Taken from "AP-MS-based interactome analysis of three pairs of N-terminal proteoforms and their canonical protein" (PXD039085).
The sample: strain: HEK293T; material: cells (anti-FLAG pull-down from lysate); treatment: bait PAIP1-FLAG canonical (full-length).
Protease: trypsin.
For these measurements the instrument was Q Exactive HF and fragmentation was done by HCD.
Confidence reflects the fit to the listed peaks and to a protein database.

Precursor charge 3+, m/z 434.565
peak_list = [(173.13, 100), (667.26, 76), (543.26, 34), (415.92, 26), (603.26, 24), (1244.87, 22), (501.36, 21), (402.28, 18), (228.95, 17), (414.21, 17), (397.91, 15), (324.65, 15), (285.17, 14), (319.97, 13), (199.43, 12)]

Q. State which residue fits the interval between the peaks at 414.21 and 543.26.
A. The peaks are 129.05 apart, matching glutamate (E) with residue mass 129.04.

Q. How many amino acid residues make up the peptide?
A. Its length is 10 residues.

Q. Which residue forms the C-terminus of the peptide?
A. Lysine (K).

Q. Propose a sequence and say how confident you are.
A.
1. RQEEEEVVRK (firm, 99%)

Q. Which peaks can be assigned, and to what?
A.
b2 285.17
y3 402.28
b3 414.21
y4 501.36
b4 543.26

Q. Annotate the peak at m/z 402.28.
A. The peak at m/z 402.28 comes from y3, that is, the last 3 residues (VRK), charge 1+.

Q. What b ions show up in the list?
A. b2, b3 and b4.